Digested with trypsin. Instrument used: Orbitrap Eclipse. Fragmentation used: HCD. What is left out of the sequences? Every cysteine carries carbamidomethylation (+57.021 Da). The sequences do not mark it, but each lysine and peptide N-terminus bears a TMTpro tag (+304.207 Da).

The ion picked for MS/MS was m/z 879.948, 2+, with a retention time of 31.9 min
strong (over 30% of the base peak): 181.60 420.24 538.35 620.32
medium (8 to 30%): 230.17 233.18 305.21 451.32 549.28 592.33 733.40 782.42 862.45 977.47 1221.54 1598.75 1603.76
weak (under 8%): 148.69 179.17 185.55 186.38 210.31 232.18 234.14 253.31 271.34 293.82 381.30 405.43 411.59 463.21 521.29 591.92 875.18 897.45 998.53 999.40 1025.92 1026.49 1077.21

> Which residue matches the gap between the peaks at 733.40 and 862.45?
The distance between the peaks is 129.05, which fits the residue mass of glutamate (E), 129.04.

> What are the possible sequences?
#1 DEALEDEDSK (very strong, 99%)

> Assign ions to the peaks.
538.35 (y(2)); 420.24 (b(1)); 620.32 (b(3)); 549.28 (b(2)); 977.47 (b(6)); 451.32 (y(1)); 305.21 (tag ion); 1221.54 (b(8)); 592.33 (a(3)); 782.42 (y(4)); 862.45 (b(5)); 733.40 (b(4)); 897.45 (y(5)); 521.29 (a(2)); 1026.49 (y(6))